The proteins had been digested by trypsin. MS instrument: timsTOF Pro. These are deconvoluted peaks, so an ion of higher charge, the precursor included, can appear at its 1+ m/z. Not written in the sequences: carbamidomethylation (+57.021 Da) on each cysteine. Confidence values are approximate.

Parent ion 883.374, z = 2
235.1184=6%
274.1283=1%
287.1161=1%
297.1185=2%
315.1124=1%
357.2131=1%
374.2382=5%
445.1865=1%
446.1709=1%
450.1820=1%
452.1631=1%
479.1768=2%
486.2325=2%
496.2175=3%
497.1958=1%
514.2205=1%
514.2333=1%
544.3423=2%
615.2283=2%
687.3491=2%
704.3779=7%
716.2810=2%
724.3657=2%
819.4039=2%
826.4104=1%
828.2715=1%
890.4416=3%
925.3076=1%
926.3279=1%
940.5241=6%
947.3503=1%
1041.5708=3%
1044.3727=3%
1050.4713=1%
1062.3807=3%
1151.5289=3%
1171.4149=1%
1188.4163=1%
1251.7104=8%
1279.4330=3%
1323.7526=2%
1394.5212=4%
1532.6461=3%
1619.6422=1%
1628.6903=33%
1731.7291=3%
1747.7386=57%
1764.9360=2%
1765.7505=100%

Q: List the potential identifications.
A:
#1 HPGCYTCADCGLNLK [99%]

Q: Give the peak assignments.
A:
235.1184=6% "b2"
274.1283=1% "b3-H2O"
287.1161=1% "?"
297.1185=2% "?"
315.1124=1% "int PGC"
357.2131=1% "y3-NH3"
374.2382=5% "y3"
445.1865=1% "int CGLN"
446.1709=1% "int DCGL"
450.1820=1% "?"
452.1631=1% "?"
479.1768=2% "?"
486.2325=2% "?"
496.2175=3% "?"
497.1958=1% "?"
514.2205=1% "?"
514.2333=1% "?"
544.3423=2% "y5"
615.2283=2% "b5"
687.3491=2% "y6-NH3"
704.3779=7% "y6"
716.2810=2% "b6"
724.3657=2% "?"
819.4039=2% "y7"
826.4104=1% "?"
828.2715=1% "?"
890.4416=3% "y8"
925.3076=1% "?"
926.3279=1% "?"
940.5241=6% "?"
947.3503=1% "b8"
1041.5708=3% "?"
1044.3727=3% "b9-H2O"
1050.4713=1% "y9"
1062.3807=3% "b9"
1151.5289=3% "y10"
1171.4149=1% "?"
1188.4163=1% "?"
1251.7104=8% "?"
1279.4330=3% "b11"
1323.7526=2% "?"
1394.5212=4% "?"
1532.6461=3% "?"
1619.6422=1% "b14"
1628.6903=33% "y14"
1731.7291=3% "?"
1747.7386=57% "?"
1764.9360=2% "?"
1765.7505=100% "precursor"

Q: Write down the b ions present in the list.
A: b2, b5, b6, b8, b9, b11 and b14.

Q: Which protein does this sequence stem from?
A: PDZ and LIM domain protein 2 (PDLIM2, Q96JY6), residues 307 to 321.

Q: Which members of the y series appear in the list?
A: y3, y5, y6, y7, y8, y9, y10 and y14.

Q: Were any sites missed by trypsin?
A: None.